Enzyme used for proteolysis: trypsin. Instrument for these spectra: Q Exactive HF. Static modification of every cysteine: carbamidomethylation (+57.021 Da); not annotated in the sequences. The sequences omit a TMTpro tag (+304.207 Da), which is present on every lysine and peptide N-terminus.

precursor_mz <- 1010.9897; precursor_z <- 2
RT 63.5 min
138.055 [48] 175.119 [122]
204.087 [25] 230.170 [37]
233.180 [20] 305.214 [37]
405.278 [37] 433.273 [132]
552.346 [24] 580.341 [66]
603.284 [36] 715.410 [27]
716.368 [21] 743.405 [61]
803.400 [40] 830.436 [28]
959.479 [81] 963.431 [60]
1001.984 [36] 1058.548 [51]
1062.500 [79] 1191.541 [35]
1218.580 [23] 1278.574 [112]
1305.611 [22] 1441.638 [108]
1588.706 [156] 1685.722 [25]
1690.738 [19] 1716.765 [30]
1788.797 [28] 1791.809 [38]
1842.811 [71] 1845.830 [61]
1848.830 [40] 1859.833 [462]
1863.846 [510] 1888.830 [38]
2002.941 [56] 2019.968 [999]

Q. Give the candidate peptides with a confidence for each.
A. QFYSEVCSLGQQDR (99%)

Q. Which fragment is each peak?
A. y1 (175.119) | y5 (603.284) | y6 (716.368) | y7 (803.400) | y8 (963.431) | y9 (1062.500) | y10 (1191.541) | y11 (1278.574) | y12 (1441.638) | y13 (1588.706) | b1 (433.273) | b2 (580.341) | b3 (743.405) | b4 (830.436) | b5 (959.479) | b6 (1058.548) | b7 (1218.580) | b8 (1305.611) | a1 (405.278) | a2 (552.346) | a3 (715.410) | precursor-H2O(2+) (1001.984) | whole tag (305.214)

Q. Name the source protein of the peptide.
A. CDP-diacylglycerol--glycerol-3-phosphate 3-phosphatidyltransferase (Pgs1, A6HL41), residues 435 to 448.

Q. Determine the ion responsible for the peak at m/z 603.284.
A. The annotation at m/z 603.284 is y5, which stands for the last 5 residues (GQQDR), charge 1+.

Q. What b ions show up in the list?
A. b1, b2, b3, b4, b5, b6, b7 and b8.